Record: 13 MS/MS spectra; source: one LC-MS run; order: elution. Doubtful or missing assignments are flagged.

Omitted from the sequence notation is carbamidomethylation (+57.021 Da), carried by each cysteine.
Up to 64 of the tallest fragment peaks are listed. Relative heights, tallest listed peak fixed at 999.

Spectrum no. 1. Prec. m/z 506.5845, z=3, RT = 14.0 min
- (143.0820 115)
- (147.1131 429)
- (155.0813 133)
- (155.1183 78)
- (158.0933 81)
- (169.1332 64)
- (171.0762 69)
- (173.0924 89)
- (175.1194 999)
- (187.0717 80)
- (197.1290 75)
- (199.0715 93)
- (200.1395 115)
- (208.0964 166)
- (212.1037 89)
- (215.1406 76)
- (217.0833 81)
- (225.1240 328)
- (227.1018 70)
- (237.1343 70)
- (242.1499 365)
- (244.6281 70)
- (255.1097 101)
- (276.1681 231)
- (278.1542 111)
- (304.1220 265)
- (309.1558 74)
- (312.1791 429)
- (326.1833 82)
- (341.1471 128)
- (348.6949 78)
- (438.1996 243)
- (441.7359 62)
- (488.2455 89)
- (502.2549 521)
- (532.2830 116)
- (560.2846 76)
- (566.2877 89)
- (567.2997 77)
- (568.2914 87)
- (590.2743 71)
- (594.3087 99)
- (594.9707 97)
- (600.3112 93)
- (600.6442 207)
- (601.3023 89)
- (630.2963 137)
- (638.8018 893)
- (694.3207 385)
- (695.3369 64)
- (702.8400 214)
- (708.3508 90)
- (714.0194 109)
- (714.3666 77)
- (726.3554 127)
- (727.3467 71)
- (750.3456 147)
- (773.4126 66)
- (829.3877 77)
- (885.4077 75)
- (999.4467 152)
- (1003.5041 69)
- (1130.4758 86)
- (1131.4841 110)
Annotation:
- 147.11: y1
- 225.12: b2-NH3
- 242.15: b2
- 278.15: y2
- 502.25: y9++
- 630.30: y12-NH3++
- 638.80: y12++
- 694.32: y13-NH3++
- 702.84: y13++
- 750.35: y7
- 1003.50: y9
Proposed sequence: LQGSEPRPSSSNMK (prob. 0.90)
PTMs: none
Chemical formula: C61H104N20O23S
Share of listed intensity explained: 35%
Protein's organism: Bos taurus
Order not shown by the fragments: G3-E5, P6-R7, P8-N12

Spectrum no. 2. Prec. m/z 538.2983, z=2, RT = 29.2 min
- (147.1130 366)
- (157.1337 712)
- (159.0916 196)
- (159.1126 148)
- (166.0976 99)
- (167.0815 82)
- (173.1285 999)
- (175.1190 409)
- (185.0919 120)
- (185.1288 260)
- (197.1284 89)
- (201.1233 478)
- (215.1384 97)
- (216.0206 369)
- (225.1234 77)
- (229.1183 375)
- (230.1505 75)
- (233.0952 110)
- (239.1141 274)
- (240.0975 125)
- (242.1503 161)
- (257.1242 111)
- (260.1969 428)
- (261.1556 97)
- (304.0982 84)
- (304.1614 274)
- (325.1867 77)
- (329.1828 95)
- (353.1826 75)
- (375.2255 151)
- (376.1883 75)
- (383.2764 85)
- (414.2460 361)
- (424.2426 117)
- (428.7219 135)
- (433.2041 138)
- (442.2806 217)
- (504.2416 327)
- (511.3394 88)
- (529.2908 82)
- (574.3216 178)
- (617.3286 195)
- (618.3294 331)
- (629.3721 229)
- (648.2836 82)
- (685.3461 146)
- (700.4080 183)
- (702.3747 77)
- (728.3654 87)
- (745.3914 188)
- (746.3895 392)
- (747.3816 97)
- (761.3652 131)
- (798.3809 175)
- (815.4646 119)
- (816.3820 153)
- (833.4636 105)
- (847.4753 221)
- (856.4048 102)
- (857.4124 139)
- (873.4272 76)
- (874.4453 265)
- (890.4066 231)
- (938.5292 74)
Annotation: -
Proposed sequence: none found

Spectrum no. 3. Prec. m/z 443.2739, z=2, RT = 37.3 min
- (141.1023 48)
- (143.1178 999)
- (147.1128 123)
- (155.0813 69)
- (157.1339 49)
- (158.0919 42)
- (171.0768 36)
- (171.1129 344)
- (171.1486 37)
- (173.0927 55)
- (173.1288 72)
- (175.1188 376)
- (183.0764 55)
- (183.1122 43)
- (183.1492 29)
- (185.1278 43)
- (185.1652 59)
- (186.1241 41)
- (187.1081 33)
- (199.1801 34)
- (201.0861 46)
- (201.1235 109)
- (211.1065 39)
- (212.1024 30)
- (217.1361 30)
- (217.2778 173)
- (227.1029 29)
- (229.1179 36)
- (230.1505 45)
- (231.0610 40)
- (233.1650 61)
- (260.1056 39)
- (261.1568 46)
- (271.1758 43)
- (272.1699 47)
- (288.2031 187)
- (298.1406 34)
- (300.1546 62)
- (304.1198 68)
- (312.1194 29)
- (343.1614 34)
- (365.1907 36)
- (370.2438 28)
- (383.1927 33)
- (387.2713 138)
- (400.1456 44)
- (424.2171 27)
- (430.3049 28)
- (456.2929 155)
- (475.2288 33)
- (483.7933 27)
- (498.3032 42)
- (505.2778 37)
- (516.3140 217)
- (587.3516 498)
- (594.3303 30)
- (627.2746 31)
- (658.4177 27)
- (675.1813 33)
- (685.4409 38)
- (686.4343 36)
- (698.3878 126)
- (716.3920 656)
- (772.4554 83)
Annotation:
- 147.11: y1
- 211.11: b2-NH3
- 343.16: b3
- 430.30: y4
- 658.42: y6
- 772.46: y7
Proposed sequence: INDIIAVK (prob. 0.65)

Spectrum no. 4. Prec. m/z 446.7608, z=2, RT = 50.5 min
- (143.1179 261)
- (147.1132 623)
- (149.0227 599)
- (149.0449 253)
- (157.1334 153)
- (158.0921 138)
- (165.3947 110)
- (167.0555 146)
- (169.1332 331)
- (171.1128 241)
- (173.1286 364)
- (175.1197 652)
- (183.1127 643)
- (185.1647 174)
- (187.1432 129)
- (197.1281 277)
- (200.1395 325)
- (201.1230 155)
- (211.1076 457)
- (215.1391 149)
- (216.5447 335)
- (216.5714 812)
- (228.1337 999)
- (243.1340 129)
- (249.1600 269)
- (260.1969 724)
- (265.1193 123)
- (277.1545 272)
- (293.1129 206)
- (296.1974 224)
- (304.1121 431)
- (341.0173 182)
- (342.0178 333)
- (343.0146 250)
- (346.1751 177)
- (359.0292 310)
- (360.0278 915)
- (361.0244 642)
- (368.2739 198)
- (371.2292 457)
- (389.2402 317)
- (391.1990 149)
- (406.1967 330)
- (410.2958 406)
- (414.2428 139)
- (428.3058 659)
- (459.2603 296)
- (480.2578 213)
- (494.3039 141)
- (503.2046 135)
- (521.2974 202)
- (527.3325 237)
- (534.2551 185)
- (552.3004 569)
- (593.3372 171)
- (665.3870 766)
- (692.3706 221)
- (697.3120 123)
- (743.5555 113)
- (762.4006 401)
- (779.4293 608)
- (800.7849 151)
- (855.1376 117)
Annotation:
- 147.11: y1
- 200.14: a2
- 211.11: b2-NH3
- 228.13: b2
- 260.20: y2
- 371.23: y3-H2O
- 389.24: y3
- 391.20: int NLY
- 406.20: int LYE
- 552.30: y4
- 665.39: y5
- 762.40: y6-NH3
- 779.43: y6
Proposed sequence: LNLYELK (prob. 0.95)
PTMs: none
Chemical formula: C42H69N9O12
Share of listed intensity explained: 32%
Protein's organism: Bos taurus
Order not shown by the fragments: none

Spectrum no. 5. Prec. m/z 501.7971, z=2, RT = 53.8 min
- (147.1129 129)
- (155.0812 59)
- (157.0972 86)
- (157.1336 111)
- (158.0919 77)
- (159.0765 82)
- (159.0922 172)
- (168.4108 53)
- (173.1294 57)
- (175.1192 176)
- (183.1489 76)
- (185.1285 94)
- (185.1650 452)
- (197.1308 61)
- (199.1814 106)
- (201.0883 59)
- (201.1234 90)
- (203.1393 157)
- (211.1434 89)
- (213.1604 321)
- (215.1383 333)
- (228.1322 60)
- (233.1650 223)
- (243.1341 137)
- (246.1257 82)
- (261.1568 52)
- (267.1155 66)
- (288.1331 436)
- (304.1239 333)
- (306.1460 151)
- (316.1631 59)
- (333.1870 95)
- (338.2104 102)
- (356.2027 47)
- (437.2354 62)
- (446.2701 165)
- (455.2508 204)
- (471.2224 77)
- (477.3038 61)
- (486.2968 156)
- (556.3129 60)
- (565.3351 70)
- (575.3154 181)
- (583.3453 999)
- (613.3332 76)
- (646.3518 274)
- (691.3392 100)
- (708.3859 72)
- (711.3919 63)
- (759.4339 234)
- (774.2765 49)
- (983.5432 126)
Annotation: -
Proposed sequence: none found
Several fragments fit a peptide of similar m/z: EILAELTGR (2+), giving y1 175.12, b2 243.13, y3 333.19, y4 446.27, y5 575.32, y6 646.35, y7 759.43

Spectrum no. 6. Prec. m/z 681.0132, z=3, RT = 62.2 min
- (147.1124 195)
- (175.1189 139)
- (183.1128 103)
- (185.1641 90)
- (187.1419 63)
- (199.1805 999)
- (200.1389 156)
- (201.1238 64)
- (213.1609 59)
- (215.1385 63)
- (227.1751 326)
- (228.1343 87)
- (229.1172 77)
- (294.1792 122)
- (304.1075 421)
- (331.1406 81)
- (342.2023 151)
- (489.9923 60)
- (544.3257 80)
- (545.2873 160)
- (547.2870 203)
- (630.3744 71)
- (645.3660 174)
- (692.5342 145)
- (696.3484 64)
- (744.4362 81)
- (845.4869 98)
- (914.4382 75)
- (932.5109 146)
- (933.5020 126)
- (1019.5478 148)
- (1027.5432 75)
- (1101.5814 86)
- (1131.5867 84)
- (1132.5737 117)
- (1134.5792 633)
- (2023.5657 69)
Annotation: -
Proposed sequence: unassigned
Several fragments fit a peptide of similar m/z: LLDSSTVTHLFK (2+), giving y1 147.11, b2 227.18, y2 294.18, b3 342.20, y4 544.33, y6 744.44, y7 845.49, y9 1019.55, y10 1134.58

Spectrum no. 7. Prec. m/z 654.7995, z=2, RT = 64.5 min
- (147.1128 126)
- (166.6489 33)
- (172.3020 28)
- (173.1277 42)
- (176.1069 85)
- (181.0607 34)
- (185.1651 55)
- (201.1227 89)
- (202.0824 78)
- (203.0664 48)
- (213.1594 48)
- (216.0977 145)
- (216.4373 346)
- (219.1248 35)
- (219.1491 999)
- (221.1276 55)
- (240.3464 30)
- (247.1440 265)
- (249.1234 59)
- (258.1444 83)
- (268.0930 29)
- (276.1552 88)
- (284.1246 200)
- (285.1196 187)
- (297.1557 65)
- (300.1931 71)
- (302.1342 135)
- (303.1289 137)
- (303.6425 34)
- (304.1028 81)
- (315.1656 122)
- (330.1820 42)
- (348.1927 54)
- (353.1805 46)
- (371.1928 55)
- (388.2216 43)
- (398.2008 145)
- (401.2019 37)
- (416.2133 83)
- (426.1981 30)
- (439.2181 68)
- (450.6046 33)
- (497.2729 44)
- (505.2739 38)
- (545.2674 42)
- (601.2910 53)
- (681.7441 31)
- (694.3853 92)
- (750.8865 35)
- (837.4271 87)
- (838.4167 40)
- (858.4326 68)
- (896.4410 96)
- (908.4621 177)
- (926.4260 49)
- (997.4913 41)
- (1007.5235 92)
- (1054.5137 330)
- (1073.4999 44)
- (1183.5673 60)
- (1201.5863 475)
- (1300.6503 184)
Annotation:
- 147.11: y1
- 258.14: b2
- 388.22: a4
- 398.20: b4-H2O
- 416.21: b4
- 545.27: b5
Proposed sequence: EKASEQESEGSK (prob. 0.35)
Probable co-eluting peptide: VFTNSLVFGTSDRVYEK (3+), giving b2 247.14, y2 276.16, b3 348.19, y3 439.22, y5 694.39, y7 896.44, y8 997.49, y9 1054.51, y10 1201.59, y11 1300.65

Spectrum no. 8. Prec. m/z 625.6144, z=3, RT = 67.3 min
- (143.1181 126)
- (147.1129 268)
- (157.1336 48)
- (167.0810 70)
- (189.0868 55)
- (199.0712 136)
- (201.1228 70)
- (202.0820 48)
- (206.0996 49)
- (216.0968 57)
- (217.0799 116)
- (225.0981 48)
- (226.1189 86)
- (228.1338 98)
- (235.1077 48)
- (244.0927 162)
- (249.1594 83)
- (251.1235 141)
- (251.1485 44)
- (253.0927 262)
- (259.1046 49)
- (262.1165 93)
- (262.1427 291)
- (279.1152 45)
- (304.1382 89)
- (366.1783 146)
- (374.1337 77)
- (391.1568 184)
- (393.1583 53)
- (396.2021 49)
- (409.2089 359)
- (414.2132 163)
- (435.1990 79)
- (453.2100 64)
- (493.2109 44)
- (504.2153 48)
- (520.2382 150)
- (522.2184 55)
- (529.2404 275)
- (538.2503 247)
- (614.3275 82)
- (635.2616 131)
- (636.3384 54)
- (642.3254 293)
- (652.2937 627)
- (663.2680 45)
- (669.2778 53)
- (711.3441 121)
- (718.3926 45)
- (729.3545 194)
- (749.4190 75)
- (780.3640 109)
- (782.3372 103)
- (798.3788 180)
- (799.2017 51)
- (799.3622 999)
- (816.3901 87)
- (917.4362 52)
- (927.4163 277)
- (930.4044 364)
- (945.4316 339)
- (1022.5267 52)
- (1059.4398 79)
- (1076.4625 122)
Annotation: -
Proposed sequence: unassigned

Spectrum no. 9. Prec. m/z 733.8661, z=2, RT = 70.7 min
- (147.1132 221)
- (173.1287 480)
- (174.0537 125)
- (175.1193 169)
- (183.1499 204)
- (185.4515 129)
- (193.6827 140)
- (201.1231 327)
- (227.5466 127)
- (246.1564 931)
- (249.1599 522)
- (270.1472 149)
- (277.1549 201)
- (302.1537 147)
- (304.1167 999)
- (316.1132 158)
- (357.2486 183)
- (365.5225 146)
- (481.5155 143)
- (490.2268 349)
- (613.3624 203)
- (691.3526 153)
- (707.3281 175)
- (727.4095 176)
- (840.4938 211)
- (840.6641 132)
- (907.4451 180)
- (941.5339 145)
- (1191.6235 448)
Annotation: -
Proposed sequence: none found

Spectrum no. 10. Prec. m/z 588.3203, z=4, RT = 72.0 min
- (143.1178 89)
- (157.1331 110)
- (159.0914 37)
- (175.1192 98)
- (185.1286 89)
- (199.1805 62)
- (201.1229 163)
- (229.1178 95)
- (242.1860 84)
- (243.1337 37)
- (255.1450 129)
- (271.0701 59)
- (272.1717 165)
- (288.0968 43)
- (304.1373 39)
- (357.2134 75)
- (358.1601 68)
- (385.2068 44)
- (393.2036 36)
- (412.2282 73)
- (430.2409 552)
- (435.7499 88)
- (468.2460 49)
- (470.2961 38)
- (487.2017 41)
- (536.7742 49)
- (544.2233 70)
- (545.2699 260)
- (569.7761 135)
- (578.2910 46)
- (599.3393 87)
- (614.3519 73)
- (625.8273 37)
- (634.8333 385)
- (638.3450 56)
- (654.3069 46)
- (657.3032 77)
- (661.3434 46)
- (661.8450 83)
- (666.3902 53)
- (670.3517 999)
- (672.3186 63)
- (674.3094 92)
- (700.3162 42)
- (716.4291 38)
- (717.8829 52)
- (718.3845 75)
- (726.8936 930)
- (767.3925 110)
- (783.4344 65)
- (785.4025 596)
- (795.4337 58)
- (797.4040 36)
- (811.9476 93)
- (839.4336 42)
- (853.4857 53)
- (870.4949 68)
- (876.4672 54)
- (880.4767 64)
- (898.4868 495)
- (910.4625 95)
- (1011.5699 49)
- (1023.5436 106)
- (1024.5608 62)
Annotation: -
Proposed sequence: unidentified

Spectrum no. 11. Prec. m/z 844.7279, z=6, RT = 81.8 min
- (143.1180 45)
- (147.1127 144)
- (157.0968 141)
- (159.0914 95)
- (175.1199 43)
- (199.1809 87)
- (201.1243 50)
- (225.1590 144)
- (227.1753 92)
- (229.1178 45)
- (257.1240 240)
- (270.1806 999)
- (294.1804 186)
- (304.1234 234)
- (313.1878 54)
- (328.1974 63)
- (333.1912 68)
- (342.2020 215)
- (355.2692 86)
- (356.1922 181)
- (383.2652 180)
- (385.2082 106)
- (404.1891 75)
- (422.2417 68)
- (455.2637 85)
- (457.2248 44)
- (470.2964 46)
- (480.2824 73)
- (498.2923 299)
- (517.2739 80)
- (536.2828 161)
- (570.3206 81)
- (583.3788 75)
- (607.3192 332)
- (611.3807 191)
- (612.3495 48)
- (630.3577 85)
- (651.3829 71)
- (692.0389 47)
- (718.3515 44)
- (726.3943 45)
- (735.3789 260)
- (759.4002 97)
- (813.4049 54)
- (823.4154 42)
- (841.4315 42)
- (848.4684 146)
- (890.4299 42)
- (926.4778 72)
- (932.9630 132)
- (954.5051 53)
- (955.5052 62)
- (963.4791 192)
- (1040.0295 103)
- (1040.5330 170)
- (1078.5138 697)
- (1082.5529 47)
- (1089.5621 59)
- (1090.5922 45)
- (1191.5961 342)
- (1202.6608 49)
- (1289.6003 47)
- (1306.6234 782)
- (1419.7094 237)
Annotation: -
Proposed sequence: none found
Several fragments fit a peptide of similar m/z: GVLLDIDDLQANQFK (2+), giving y1 147.11, b2 157.10, b3 270.18, y2 294.18, b4 383.27, y3 422.24, b5 498.29, y4 536.28, y5 607.32, b6 611.38, y6 735.38, b8 841.43, y7 848.47, y9 1078.51, y10 1191.60, y11 1306.62, y12 1419.71

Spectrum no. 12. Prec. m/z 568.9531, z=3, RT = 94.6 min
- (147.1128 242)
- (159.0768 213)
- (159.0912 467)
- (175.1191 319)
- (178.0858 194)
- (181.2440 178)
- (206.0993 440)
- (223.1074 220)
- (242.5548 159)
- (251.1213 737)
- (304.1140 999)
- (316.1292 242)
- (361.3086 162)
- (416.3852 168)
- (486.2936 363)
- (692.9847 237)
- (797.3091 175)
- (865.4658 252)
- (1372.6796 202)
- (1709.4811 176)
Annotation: -
Proposed sequence: unknown

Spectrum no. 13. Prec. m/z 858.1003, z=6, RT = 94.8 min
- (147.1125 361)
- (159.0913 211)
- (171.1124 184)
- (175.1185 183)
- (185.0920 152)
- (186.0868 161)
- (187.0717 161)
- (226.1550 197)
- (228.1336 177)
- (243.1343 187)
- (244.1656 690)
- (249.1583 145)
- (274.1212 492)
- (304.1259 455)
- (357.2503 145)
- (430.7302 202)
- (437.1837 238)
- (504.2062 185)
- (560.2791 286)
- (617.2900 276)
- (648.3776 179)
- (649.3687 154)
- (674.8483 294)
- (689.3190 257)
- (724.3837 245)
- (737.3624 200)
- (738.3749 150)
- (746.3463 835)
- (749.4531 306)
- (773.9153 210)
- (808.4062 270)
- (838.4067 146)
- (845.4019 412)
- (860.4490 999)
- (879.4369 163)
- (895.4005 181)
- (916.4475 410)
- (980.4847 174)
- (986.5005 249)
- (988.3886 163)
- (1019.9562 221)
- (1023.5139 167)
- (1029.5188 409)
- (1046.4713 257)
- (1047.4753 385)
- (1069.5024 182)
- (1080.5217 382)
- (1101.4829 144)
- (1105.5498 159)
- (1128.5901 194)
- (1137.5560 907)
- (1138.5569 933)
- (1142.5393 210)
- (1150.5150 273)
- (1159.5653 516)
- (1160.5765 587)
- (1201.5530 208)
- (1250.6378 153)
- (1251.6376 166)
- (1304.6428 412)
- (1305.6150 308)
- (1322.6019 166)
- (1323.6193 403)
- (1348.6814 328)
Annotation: -
Proposed sequence: none found
Several fragments fit a peptide of similar m/z: FQGLDLNEELYLGGYPDYGAIPK (3+), giving y1 147.11, y2 244.17, y3 357.25, y8 860.45, y9 1023.51, y11 1137.56, b10 1159.57, y12 1250.64

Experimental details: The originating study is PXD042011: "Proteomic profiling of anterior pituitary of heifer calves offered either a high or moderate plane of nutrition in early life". Source organism: Bos taurus. Sample details: material: anterior pituitary; time: 21 weeks of age. Protease used: trypsin. The fragmentation method was HCD, and the measurements were made on Q Exactive HF.